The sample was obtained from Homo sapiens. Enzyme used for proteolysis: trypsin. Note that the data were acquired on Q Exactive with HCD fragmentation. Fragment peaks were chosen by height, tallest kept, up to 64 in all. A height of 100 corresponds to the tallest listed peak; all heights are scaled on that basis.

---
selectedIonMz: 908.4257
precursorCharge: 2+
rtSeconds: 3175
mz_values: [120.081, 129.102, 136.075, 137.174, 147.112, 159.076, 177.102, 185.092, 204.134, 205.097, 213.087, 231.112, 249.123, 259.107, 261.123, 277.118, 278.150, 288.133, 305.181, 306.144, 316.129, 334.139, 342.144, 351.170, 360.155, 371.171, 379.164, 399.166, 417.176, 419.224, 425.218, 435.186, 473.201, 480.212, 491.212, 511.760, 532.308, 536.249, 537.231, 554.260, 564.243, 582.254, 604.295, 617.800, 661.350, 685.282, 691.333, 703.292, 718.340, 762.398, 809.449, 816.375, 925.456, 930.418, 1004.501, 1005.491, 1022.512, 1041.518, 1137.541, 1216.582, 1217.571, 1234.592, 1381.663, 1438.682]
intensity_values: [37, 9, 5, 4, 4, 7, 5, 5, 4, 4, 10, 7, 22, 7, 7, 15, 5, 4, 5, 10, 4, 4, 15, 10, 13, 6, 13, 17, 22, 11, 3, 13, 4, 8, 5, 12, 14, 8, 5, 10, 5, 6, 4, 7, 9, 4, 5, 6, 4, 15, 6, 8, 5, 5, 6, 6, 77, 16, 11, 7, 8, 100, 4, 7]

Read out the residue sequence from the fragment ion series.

The precursor is at m/z 908.4257, its charge is 2+, and its neutral mass is 1814.837 Da.

y series (read from the C-terminus; start 19.018, water plus a proton):
y1 147.112: +128.094 = K
y2 204.134: +57.022 = G
y3 305.181: +101.047 = T
y4 419.224: +114.043 = N
y5 532.308: +113.084 = L/I
y6 661.350: +129.042 = E
y7 762.398: +101.048 = T
y8 925.456: +163.058 = Y
y9 1022.512: +97.056 = P
y10 1137.541: +115.029 = D
y11 1234.592: +97.051 = P
y12 1381.663: +147.071 = F
y13 1438.682: +57.019 = G
Last y ion to whole peptide (MH+): 377.16 = a gap of unknown composition

b series, read from the N-terminus, starting from a proton (1.007):
b2 277.118: +276.111 = a gap that fits E + F (order open)
b4 435.186: +158.068 = a gap that fits A + S, or G + T (order open)
b5 582.254: +147.068 = F

Given the precursor mass, the b ion at 277.118 and the y ion at 1438.682 break bonds that are 101.05 apart: T

Result: [276.111 Da]TGFPDPYTELNTGK, incomplete where a mass is shown. I and L are not distinguished.

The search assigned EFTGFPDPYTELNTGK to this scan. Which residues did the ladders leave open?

276.111 = EF (calculated 276.111)
Its calculated mass is 1814.836 Da, and the precursor gives 1814.837.

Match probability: 99%
Peak identities:
imm(F) 120.081
y1-H2O 129.102
imm(Y) 136.075
y1 147.112
internal TG 159.076
internal GF-CO 177.102
internal PD-CO 185.092
y2 204.134
internal GF 205.097
internal PD 213.087
a2 249.123
b2-H2O 259.107
internal PY 261.123
b2 277.118
internal FTG-H2O 288.133
y3 305.181
internal FTG 306.144
b3-H2O 360.155
b4-H2O 417.176
y4 419.224
b4 435.186
internal PDPY 473.201
internal PYTE 491.212
y9²⁺ 511.760
y5 532.308
a5 554.260
b5-H2O 564.243
b5 582.254
internal PYTEL 604.295
y11²⁺ 617.800
y6 661.350
y12²⁺ 691.333
internal PDPYTE 703.292
internal PYTELN 718.340
y7 762.398
y8 925.456
y9-H2O 1004.501
y9-NH3 1005.491
y9 1022.512
y10 1137.541
y11-H2O 1216.582
y11-NH3 1217.571
y11 1234.592
y12 1381.663
y13 1438.682